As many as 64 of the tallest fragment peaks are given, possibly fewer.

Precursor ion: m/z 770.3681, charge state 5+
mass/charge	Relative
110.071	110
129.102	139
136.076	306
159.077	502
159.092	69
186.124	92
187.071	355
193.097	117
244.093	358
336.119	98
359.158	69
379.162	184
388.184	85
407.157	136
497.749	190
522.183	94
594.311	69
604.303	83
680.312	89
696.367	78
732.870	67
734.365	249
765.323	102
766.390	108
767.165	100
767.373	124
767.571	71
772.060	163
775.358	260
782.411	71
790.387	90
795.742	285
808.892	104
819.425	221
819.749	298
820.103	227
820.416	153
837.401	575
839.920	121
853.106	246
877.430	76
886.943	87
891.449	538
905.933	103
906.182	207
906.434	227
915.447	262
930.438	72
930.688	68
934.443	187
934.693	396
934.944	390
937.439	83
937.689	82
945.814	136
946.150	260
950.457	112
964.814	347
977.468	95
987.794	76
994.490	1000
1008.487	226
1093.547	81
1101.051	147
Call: INDDNPNHHLWNNRGVWWCHVTVHKPDSTAER (prob. 60%); something else (prob. 40%)
Peak annotations: 775.358 is y7, 110.071 is immonium H, 765.323 is b7-H2O, 790.387 is y14++, 388.184 is y7++, 159.092 is immonium W
Likely also present: DAGYDTAAIGKWGVGGGGQSHVPMTAGPHQR/4 at m/z 770.37, with 187.071 is b2, 244.093 is b3, 407.157 is b4, 522.183 is b5, 594.311 is y5, 766.390 is y7, 994.490 is y9

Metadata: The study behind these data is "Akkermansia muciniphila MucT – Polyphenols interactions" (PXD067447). Taxon: Akkermansia muciniphila ATCC BAA-835. Proteins were proteolysed with trypsin. Measured on Orbitrap Exploris 480 (HCD).